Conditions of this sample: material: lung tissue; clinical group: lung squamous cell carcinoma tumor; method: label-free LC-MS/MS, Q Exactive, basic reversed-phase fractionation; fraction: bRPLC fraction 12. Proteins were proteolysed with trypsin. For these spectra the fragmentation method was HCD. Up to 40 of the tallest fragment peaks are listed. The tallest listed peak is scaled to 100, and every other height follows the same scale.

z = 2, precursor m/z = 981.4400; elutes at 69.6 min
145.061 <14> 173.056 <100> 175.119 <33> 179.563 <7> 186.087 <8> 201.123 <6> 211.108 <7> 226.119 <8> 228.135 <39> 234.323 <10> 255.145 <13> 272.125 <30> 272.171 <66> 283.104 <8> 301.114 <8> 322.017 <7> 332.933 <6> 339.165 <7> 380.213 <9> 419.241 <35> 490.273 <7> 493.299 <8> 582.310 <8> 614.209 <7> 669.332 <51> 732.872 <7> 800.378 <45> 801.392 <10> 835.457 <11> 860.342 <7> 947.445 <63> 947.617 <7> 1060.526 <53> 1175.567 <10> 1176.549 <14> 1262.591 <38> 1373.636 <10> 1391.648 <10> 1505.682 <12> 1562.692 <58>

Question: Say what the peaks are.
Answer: a1 = 145.06; b1 = 173.06; y1 = 175.12; internal QG = 186.09; internal VQ = 228.14; y2-NH3 = 255.15; b2 = 272.13; y2 = 272.17; internal GNE-H2O = 283.10; internal GNE = 301.11; y3 = 419.24; y4 = 582.31; y5 = 669.33; y6 = 800.38; y7 = 947.45; y8 = 1060.53; y9 = 1175.57; y10 = 1262.59; y11-H2O = 1373.64; y11 = 1391.65; y12 = 1505.68; y13 = 1562.69

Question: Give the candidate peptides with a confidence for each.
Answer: (carb)-EVQGNESDLFMSYFPR
Est. probability: 99%
Other possibilities: none

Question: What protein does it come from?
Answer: Macrophage-capping protein (CAPG, P40121), residues 97 to 112.

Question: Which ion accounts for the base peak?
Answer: The peak at m/z 173.056 is assigned to b1, which represents the first residue (E), charge 1+.